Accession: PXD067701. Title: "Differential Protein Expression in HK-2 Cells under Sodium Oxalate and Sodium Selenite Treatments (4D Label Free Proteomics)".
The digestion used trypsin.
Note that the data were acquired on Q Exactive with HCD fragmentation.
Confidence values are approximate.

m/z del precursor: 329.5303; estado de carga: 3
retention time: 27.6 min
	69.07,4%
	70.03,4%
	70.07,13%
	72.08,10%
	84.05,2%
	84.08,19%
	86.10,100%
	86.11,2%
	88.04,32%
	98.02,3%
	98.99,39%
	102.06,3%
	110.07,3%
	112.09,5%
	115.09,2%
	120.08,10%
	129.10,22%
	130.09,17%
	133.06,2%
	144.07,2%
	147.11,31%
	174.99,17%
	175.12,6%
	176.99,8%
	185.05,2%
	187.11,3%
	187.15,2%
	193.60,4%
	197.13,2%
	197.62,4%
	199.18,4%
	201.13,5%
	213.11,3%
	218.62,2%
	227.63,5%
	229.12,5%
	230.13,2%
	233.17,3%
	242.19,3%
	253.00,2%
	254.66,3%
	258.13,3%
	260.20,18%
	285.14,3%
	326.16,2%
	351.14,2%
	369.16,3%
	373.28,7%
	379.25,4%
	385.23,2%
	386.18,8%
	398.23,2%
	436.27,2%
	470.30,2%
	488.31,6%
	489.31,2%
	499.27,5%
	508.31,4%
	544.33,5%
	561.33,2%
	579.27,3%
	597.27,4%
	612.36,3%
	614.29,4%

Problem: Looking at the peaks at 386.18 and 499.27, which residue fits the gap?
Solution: Here the gap is 113.09, a match for leucine or isoleucine (L/I) with its residue mass of 113.08.

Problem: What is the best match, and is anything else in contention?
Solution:
1) DNRLDLLK (confidence 99%)

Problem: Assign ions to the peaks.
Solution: 84.08 is K-NH3 immonium, 86.10 is L/I immonium, 88.04 is a1, 112.09 is R-NH3 immonium, 129.10 is y1-H2O, 130.09 is y1-NH3, 147.11 is y1, 187.15 is y3²⁺, 193.60 is b3²⁺, 201.13 is internal-LD-CO, 229.12 is internal-LD, 260.20 is y2, 369.16 is b3-NH3, 373.28 is y3, 379.25 is y6²⁺, 385.23 is internal-RLD, 386.18 is b3, 436.27 is y7²⁺, 470.30 is y4-H2O, 488.31 is y4, 499.27 is b4, 597.27 is b5-NH3, 614.29 is b5